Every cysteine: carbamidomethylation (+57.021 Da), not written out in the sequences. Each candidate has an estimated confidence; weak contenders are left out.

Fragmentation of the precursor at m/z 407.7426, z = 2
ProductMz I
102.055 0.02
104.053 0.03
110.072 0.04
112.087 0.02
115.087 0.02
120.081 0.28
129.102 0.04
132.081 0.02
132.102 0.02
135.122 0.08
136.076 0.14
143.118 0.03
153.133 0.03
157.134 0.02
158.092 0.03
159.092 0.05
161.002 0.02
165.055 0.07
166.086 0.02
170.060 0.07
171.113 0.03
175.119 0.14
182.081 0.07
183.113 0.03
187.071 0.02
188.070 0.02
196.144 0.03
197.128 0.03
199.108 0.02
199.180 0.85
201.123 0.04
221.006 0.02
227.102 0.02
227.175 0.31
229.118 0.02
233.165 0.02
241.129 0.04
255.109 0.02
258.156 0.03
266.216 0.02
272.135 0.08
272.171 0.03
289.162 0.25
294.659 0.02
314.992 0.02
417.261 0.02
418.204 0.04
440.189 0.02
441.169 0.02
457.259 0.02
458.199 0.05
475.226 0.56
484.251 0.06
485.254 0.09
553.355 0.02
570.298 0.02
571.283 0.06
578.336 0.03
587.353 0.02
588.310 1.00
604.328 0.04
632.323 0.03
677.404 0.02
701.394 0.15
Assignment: LLIGENR, very strong, 98%
Formula: C35H63N11O11 | Calculated monoisotopic mass: 813.4709 Da | Error: -0.3 ppm | Share of listed intensity explained: 68% | Bond coverage: 6 of 6 | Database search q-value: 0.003 | Specificity: one end was not made by the enzyme | Residues the ladder does not order: none
Peaks accounted for:
m/z 102.055: E immonium
m/z 112.087: R-NH3 immonium
m/z 143.118: int IG-CO
m/z 158.092: y1-NH3
m/z 171.113: int IG
m/z 175.119: y1
m/z 187.071: int GE
m/z 199.180: a2
m/z 227.175: b2
m/z 272.135: y2-NH3
m/z 289.162: y2
m/z 294.659: y5²⁺
m/z 418.204: y3
m/z 458.199: y4-NH3
m/z 475.226: y4
m/z 570.298: y5-H2O
m/z 571.283: y5-NH3
m/z 588.310: y5
m/z 701.394: y6

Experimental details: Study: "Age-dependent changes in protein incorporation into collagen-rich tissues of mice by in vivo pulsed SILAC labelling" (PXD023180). The sample was taken from Mus musculus. Conditions of this sample: treatment: pulsed SILAC heavy lysine diet. The peptides come from proteins digested with trypsin. Method used for fragmentation: HCD.